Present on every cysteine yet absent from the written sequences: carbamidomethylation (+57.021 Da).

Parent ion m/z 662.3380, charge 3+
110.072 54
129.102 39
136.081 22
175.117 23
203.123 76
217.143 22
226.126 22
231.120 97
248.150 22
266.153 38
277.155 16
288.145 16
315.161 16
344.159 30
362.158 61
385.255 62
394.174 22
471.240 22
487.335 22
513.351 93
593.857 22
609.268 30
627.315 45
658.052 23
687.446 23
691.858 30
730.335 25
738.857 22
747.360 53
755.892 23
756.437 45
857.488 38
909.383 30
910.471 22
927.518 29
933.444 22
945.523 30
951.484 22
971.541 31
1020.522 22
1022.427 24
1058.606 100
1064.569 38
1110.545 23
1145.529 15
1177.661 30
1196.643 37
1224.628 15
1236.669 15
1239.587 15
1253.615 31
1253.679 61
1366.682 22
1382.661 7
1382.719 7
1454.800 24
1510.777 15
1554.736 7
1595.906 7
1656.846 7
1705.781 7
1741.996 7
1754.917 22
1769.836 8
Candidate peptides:
* MVMIQEGPQNTGADKPLR 0.99
Chemical formula: C83H141N25O27S2 | Calculated mass: 1983.9870 Da | Mass error: +2.6 ppm | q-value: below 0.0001 | Observed mass: 1983.992 Da
What each peak is:
110.072 54 ?
129.102 39 ?
136.081 22 ?
175.117 23 y1+
203.123 76 a2+
217.143 22 ?
226.126 22 ?
231.120 97 b2+
248.150 22 ?
266.153 38 ?
277.155 16 ?
288.145 16 ?
315.161 16 ?
344.159 30 internal QNT
362.158 61 b3+
385.255 62 y3+
394.174 22 ?
471.240 22 ?
487.335 22 ?
513.351 93 y4+
593.857 22 ?
609.268 30 ?
627.315 45 ?
658.052 23 ?
687.446 23 ?
691.858 30 y13++
730.335 25 ?
738.857 22 ?
747.360 53 y14-NH3++
755.892 23 y14++
756.437 45 y7+
857.488 38 y8+
909.383 30 ?
910.471 22 ?
927.518 29 ?
933.444 22 ?
945.523 30 ?
951.484 22 ?
971.541 31 y9+
1020.522 22 ?
1022.427 24 ?
1058.606 100 ?
1064.569 38 ?
1110.545 23 ?
1145.529 15 ?
1177.661 30 ?
1196.643 37 y11+
1224.628 15 ?
1236.669 15 ?
1239.587 15 ?
1253.615 31 ?
1253.679 61 y12+
1366.682 22 ?
1382.661 7 ?
1382.719 7 y13+
1454.800 24 ?
1510.777 15 y14+
1554.736 7 ?
1595.906 7 ?
1656.846 7 ?
1705.781 7 ?
1741.996 7 ?
1754.917 22 y16+
1769.836 8 ?

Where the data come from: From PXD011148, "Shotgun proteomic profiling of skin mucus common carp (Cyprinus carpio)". The sample was taken from Cyprinus carpio. Experimental condition: material: skin mucus; treatment: Ichthyophthirius multifiliis exposure by cohabitation; time: 9 days post-exposure; group: exposed 9 days. Protease: trypsin. Mass spectrometer used: TripleTOF 5600.